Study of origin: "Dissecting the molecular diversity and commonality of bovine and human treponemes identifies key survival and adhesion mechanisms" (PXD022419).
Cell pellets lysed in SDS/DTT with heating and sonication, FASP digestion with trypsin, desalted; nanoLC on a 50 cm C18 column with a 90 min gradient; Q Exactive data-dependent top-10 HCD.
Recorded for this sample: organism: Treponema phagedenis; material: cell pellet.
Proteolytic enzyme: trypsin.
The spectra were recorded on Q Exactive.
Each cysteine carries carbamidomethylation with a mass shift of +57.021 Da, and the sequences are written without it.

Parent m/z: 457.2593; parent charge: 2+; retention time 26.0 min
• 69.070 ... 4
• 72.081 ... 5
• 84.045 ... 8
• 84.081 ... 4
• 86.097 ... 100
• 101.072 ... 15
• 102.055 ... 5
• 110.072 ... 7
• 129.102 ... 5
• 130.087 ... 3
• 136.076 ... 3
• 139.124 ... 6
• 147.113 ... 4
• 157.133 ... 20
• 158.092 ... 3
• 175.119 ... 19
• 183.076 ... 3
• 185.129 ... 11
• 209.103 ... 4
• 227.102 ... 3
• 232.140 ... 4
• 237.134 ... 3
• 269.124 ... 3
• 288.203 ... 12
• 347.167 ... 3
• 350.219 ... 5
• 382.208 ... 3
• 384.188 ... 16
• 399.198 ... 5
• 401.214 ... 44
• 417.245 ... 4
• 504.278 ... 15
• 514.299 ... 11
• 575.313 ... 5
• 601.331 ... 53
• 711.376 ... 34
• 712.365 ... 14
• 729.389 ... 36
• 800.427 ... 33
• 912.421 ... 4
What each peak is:
175.119: y1 +R
401.214: y3 +PE
514.299: y4 +L
601.331: y5 +S
729.389: y6 +Q
800.427: y7 +A
185.129: b2 +IA
158.092: y1-17
384.188: y3-17
711.376: y6-18
712.365: y6-17
382.208: b4-18
157.133: a2
227.102: PE internal
84.045: immonium E-18
86.097: immonium L/I
101.072: immonium Q
102.055: immonium E
Candidates:
1. IAQSLPER, 99%
PTMs: none
Formula: C39H68N12O13
Precursor mass error: +1.3 ppm
Matched intensity: 80%
Bonds covered: 6 of 7
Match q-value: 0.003
Protein: Thioredoxin family protein (FUT82_13840, A0A0B7GT42)
Position in protein: 142-149
Neutral mass: 912.504 Da
Residues whose order the peaks leave open: P6-E7